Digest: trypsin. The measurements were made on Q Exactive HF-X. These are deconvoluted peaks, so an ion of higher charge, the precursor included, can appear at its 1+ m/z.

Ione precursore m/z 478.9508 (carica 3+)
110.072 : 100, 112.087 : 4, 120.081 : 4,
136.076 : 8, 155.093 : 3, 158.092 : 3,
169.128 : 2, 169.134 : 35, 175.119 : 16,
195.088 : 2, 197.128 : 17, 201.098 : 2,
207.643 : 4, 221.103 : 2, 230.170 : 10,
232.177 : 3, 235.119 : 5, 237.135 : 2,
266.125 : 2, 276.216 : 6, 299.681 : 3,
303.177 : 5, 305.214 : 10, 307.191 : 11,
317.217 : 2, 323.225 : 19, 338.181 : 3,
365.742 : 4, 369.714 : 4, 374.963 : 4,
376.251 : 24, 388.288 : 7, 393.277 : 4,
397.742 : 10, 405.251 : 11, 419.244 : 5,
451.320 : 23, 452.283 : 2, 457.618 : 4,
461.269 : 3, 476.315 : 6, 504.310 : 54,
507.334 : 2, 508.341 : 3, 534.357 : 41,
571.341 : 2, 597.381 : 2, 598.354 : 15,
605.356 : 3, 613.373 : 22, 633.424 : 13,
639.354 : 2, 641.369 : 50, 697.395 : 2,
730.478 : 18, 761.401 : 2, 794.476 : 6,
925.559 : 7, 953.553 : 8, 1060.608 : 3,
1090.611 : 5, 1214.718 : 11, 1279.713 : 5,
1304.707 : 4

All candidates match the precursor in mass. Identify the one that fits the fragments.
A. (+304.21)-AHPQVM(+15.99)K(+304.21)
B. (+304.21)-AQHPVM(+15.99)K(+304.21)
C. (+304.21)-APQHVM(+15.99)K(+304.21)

B, sequence (+304.21)-AQHPVM(+15.99)K(+304.21).

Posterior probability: 99%
Peak assignments: y1+ +K(+304.21) = 451.320; y2+ +M(+15.99) = 598.354; y2++ = 299.681; y4+ +PV = 794.476; y4++ = 397.742; b1+ +(+304.21)-A = 376.251; b2+ +Q = 504.310; b3+ +H = 641.369; b4++ +P = 369.714; b5++ +V = 419.244; y2-CH4SO+ = 534.357; y3-CH4SO+ = 633.424; y4-CH4SO+ = 730.478; y4-CH4SO++ = 365.742; a2+ = 476.315; a3+ = 613.373; parent-CH4SO+++ = 457.618; int(PV-CO) = 169.134; int(PV) = 197.128; int(HP) = 235.119; int(QH) = 266.125; imm. H = 110.072; whole tag = 305.214